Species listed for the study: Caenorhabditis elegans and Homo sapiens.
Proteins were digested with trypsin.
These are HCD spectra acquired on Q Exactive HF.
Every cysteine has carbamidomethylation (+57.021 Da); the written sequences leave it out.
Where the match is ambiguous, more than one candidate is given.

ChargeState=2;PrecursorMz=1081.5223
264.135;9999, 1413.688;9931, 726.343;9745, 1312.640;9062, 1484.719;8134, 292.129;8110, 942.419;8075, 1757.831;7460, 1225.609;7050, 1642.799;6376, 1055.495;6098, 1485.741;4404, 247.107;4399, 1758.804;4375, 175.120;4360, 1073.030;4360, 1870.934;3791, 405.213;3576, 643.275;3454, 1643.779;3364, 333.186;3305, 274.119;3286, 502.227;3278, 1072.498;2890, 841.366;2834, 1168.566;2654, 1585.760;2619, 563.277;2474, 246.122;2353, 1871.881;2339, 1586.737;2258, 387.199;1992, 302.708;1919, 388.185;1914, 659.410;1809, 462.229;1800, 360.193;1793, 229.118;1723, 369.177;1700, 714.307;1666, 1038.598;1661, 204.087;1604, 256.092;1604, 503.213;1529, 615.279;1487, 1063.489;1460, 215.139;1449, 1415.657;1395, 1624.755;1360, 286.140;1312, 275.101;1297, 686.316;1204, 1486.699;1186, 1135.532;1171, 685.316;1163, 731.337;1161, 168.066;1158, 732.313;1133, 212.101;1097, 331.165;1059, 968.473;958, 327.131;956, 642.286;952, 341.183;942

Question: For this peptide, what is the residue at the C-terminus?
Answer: R (arginine).

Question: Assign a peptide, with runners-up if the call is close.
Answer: QYIDGTATSGLLTDYTESAR [99%]

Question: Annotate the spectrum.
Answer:
- 175.120: y1
- 215.139: internal LT
- 229.118: internal ID
- 264.135: a2
- 274.119: b2-H2O
- 275.101: b2-NH3
- 286.140: internal IDG
- 292.129: b2
- 333.186: y3
- 387.199: b3-H2O
- 388.185: b3-NH3
- 405.213: b3
- 462.229: y4
- 502.227: b4-H2O
- 503.213: b4-NH3
- 563.277: y5
- 726.343: y6
- 731.337: b7-H2O
- 732.313: b7-NH3
- 841.366: y7
- 942.419: y8
- 1055.495: y9
- 1072.498: precursor-H2O 2+
- 1168.566: y10
- 1225.609: y11
- 1312.640: y12
- 1413.688: y13
- 1484.719: y14
- 1585.760: y15
- 1624.755: y16-H2O
- 1642.799: y16
- 1757.831: y17
- 1870.934: y18

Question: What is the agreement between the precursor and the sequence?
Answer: The m/z calculates to 1081.5160, so the error is +5.8 ppm.

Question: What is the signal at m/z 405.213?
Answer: Ion: b3. m/z: 405.213. Corresponds to the first 3 residues (QYI), charge 1+.

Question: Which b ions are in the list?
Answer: b2 and b3.

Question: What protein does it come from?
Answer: Cell division cycle 5-like protein (cdc-5l, G5EFC4, Caenorhabditis elegans), residues 317 to 336.